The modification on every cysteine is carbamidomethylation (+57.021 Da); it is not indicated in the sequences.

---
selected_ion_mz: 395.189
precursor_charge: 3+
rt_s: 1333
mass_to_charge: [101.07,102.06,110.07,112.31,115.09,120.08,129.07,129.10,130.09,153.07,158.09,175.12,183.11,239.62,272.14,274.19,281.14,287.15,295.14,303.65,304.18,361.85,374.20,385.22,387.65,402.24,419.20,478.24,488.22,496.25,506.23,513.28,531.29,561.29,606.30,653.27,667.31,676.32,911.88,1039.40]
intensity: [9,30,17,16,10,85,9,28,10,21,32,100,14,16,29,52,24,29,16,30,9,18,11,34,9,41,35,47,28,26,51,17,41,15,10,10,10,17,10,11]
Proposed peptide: FRDSM[Oxidation]EQVR, 99%
Bonds covered: 7 of 8
Observed mass: 1182.545 Da
Order not shown by the fragments: F1-R2
Fragment annotation: 101.07 immonium Q | 102.06 immonium E | 120.08 immonium F | 158.09 y1-NH3 | 175.12 y1 | 272.14 RD internal | 274.19 y2 | 287.15 b2-NH3 | 304.18 b2 | 385.22 y3-NH3 | 402.24 y3 | 419.20 b3 | 478.24 a4 | 488.22 b4-H2O | 506.23 b4 | 513.28 y4-H2O | 531.29 y4 | 653.27 b5

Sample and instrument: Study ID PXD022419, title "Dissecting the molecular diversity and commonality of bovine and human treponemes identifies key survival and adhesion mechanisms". Sample details: organism: Treponema pedis; material: cell pellet. Protease for the digest: trypsin. Instrument used: Q Exactive.